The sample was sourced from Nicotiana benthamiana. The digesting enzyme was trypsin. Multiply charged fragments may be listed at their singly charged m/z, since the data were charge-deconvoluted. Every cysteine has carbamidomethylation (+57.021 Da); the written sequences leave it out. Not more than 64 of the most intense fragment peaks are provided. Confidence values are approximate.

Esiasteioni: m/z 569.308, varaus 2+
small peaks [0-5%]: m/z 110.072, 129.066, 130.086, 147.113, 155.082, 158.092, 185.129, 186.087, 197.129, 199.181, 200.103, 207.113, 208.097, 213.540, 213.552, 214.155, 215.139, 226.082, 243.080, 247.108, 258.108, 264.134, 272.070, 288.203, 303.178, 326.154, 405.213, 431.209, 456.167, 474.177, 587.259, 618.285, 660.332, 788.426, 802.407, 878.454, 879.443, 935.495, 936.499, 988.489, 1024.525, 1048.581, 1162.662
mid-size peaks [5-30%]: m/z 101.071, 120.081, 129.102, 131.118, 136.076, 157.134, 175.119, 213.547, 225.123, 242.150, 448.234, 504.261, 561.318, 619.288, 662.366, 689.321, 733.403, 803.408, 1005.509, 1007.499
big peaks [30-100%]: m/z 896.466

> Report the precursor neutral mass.
1136.601 Da, i.e. (m/z − 1.00728) × 2.

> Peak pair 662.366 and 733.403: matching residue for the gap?
Gap: 71.037 | Match: alanine (A) | Residue mass: 71.037

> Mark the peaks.
y1	175.119
y2	288.203
y3	448.234
y4	561.318
y5	662.366
y6	733.403
y7	896.466
y8	1024.525
b2	242.150
b3	405.213
y1-NH3	158.092
y3-NH3	431.209
y7-H2O	878.454
y7-NH3	879.443
y8-NH3	1007.499
b2-NH3	225.123
a2	214.155
internal TL-H2O	197.129
internal TL	215.139
imm. Q	101.071
imm. Y	136.076

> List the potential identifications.
IQYATLCIR - 99%

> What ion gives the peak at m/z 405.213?
The peak at m/z 405.213 is assigned to b3, which represents the first 3 residues (IQY), charge 1+.